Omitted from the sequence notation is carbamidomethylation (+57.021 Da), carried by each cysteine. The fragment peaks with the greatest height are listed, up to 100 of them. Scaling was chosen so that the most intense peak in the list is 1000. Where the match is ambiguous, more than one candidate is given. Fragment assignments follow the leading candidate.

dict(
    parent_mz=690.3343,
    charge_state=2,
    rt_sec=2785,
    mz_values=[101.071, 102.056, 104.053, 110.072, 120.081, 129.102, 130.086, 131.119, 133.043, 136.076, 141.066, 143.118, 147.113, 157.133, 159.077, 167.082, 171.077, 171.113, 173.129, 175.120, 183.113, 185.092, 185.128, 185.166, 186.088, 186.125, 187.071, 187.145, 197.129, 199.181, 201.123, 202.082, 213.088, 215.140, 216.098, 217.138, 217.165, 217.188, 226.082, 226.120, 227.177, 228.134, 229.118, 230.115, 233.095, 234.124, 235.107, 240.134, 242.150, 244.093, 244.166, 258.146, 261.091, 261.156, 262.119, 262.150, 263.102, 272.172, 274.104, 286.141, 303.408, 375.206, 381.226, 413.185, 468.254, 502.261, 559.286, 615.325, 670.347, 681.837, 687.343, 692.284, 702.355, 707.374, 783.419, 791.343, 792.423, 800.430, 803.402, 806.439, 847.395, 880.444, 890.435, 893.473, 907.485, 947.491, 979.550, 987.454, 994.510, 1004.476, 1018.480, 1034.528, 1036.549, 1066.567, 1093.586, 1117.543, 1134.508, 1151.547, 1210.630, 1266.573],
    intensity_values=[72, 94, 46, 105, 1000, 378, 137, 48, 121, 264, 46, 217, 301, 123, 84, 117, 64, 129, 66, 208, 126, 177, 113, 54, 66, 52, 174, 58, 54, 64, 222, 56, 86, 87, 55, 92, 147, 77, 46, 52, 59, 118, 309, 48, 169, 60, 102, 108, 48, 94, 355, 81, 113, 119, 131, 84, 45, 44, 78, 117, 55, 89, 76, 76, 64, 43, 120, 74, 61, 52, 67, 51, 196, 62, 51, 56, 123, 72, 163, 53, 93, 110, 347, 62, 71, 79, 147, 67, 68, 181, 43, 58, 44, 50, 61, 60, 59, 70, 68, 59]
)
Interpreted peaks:
120.081 → immonium F
129.102 → y1-H2O
244.166 → y2
890.435 → y8
229.118 → b2
147.113 → y1
201.123 → a2
702.355 → y6
1004.476 → y9
803.402 → y7
130.086 → y1-NH3
110.072 → immonium H
381.226 → y3
615.325 → y5
1151.547 → y10
987.454 → y9-NH3
468.254 → y4
1134.508 → y10-NH3
1266.573 → y11
Sequence: LDFNSTSFSHPK
Conf.: 0.99
Monoisotopic mass: 1378.6517 Da | Mass error: +1.7 ppm | Share of listed intensity explained: 37% | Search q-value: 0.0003 | Residues whose order the peaks leave open: none

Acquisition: Protease: trypsin. Fragmentation by HCD.